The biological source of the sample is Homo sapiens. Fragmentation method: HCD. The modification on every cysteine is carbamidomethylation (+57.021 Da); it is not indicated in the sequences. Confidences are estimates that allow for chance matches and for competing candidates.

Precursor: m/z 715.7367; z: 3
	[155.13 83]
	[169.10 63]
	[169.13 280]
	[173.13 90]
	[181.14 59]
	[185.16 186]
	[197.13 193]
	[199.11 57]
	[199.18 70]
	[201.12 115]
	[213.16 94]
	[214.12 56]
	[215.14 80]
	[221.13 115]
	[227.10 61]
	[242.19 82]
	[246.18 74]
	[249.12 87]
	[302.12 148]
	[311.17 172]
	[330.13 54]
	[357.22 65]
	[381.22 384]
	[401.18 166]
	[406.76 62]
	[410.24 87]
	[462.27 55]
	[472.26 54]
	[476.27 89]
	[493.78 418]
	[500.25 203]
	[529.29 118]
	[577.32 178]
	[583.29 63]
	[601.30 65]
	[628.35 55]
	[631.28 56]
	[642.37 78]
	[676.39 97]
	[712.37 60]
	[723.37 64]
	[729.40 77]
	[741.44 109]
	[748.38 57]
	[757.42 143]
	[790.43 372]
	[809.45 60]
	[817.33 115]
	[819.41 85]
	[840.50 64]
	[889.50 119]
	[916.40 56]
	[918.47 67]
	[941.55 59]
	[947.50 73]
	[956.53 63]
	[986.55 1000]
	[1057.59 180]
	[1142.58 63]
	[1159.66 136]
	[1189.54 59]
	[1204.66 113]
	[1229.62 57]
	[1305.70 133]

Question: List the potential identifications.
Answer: VLKPGM[Oxidation]VVTFAPVNVTTEVK
Probability correct: 99%

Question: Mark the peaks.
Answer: AP internal 169.10, PV-28 internal 169.13, VT-28 internal 173.13, a(2) 185.16, PV internal 197.13, VT internal 201.12, b(2) 213.16, VN internal 214.12, TF-28 internal 221.13, LK internal 242.19, y(2) 246.18, TF internal 249.12, PGM[Oxidation] internal 302.12, PVN internal 311.17, PGM[Oxidation]V internal 401.18, PVNV internal 410.24, b(9)-18^2 462.27, y(4) 476.27, y(9)^2 493.78, PGM[Oxidation]VV internal 500.25, y(10)^2 529.29, y(5) 577.32, PGM[Oxidation]VVT internal 601.30, b(6) 642.37, y(6) 676.39, y(7) 790.43, b(8) 840.50, y(8) 889.50, b(9) 941.55, y(9) 986.55, y(10) 1057.59, b(11) 1159.66, y(11) 1204.66, y(12) 1305.70